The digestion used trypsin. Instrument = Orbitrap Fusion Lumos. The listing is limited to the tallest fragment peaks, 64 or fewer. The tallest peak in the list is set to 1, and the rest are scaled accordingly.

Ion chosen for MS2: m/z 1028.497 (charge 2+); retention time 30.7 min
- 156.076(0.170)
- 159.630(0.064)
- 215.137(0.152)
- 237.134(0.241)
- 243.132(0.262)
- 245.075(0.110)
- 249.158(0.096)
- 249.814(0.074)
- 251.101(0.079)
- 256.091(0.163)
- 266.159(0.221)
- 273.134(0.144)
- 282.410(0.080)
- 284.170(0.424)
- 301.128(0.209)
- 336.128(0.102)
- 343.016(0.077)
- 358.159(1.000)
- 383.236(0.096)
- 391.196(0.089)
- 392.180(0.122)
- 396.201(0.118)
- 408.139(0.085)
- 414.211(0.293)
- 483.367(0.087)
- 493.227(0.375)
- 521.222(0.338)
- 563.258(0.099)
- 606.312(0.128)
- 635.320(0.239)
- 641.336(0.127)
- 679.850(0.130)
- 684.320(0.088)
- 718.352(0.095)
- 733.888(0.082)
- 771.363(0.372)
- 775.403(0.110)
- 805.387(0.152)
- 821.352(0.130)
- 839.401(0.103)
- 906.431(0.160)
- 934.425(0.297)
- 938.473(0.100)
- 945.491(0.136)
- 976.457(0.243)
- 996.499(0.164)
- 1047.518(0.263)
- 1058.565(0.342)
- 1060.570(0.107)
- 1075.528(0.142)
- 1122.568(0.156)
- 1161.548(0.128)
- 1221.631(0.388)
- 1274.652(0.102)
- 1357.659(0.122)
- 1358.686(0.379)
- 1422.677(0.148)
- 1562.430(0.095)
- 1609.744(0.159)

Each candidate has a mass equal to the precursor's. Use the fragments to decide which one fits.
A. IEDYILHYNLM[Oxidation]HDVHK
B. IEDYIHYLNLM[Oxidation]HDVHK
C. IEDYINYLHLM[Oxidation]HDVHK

B - IEDYIHYLNLM[Oxidation]HDVHK. The matched b and y ions number 10 for A, 12 for B and 9 for C.

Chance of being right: 0.99
Assignments:
284.170,y2
383.236,y3
635.320,y5
1122.568,y9
1422.677,y11
243.132,b2
358.159,b3
521.222,b4
771.363,b6
934.425,b7
1047.518,b8
1161.548,b9
266.159,y2-H2O
945.491,y8-CH4SO
1058.565,y9-CH4SO
1221.631,y10-CH4SO
1358.686,y11-CH4SO
215.137,a2
493.227,a4
906.431,a7
996.499,parent-CH4SO++
391.196,internal-YLN
392.180,internal-DYI
408.139,internal-EDY
414.211,internal-YIH